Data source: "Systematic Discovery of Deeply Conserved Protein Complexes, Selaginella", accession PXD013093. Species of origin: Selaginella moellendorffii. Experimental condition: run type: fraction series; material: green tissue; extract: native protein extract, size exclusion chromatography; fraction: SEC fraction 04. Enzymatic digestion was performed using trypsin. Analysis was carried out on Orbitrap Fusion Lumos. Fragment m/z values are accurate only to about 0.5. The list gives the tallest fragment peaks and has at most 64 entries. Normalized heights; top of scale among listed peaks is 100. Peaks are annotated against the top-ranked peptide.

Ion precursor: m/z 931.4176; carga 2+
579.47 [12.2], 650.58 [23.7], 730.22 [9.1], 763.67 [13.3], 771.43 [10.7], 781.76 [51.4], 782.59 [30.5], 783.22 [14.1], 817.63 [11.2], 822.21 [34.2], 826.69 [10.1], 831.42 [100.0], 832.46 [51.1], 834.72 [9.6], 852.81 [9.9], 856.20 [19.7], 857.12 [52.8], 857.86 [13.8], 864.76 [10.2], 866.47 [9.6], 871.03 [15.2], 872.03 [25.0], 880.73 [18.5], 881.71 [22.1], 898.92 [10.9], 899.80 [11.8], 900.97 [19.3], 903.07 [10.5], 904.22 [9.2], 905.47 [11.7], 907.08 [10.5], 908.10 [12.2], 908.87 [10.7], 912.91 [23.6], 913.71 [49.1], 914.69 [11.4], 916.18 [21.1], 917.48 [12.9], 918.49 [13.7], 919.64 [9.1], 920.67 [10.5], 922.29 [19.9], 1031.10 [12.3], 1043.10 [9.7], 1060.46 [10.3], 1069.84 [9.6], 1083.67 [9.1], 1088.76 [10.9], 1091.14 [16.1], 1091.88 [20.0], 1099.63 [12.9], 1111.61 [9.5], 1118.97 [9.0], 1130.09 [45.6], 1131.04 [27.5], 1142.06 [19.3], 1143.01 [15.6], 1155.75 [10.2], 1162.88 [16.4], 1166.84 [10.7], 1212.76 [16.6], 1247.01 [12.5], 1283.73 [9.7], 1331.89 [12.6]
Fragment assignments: y4 579.47, p-H2O++ 922.29, b12 1283.73
Assignment: DIDAGDYDYAIAFQER (0.90)
Modifications: none | Elemental formula: C82H116N20O30 | Theoretical neutral mass: 1860.8166 Da | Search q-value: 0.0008 | Observed mass: 1860.821 Da | Stretches of unproven order: D1-A12, F13-R16